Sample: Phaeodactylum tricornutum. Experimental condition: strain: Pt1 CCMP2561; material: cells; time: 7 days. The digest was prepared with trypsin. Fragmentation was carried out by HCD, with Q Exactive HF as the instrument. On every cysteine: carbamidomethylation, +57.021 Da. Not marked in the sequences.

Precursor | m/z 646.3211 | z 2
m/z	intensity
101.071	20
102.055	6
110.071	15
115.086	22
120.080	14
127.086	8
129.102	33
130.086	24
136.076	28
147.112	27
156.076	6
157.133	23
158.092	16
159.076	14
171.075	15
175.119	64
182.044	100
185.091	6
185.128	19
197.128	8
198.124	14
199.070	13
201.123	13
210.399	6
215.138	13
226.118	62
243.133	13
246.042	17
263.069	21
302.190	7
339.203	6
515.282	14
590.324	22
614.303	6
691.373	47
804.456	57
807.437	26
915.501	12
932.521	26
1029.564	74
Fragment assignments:
mz,ion
101.071,imm Q
158.092,y1-NH3
175.119,y1
199.070,b2-CH4SO
263.069,b2
339.203,internal-PQL
515.282,y9^2+
590.324,y5
691.373,y6
804.456,y7
932.521,y8
1029.564,y9
Interpretation: DM[+15.9949]PQLTSQSLR
Assignment confidence: very strong
PTMs: oxidation on M2
Chemical formula: C52H90N16O20S
Backbone bonds with an ion: 6 of 10
Organism: Phaeodactylum tricornutum
Neutral mass: 1290.628 Da
Order not fixed by the main ion series: D1-M2, S7-L10